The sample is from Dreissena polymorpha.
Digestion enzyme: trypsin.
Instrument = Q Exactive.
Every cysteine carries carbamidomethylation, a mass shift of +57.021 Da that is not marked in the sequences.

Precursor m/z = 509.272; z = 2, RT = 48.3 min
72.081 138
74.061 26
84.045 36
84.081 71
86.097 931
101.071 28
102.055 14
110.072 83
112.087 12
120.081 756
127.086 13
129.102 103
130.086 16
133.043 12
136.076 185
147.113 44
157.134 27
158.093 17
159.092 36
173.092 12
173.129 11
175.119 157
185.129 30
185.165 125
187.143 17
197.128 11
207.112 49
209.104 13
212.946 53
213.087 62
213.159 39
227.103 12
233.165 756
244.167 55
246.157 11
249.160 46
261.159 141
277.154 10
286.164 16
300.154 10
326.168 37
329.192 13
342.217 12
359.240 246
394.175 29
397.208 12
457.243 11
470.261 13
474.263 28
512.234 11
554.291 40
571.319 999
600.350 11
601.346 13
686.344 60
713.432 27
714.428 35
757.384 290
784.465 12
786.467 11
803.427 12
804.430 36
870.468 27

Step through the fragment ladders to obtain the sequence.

The precursor at m/z 509.272 with charge 2+ has a neutral mass of 1016.529 Da.

y ions read from the C-terminal end; the starting point is water plus a proton (19.018):
y1 175.119: +156.101 = R
y2 246.157: +71.038 = A
y3 359.240: +113.083 = L/I
y4 474.263: +115.023 = D
y5 571.319: +97.056 = P
y6 686.344: +115.025 = D
y7 757.384: +71.040 = A
y8 870.468: +113.084 = L/I
Delta mass, final y ion to intact peptide (MH+): 147.07 = F

Result: FIADPDIAR, 1016.529 Da (calculated). The mass differences alone cannot distinguish L from I.

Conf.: 99%
Peak labels:
mz,ion
175.12,y1
246.16,y2
359.24,y3
474.26,y4
571.32,y5
286.16,y5++
686.34,y6
757.38,y7
870.47,y8
261.16,b2
158.09,y1-NH3
342.22,y3-NH3
457.24,y4-NH3
554.29,y5-NH3
233.17,a2
157.13,internal IA-CO
185.13,internal IA
213.09,internal DP
300.15,internal IAD
326.17,internal PDI
397.21,internal IADP
86.10,imm(L/I)
112.09,imm(R-NH3)
120.08,imm(F)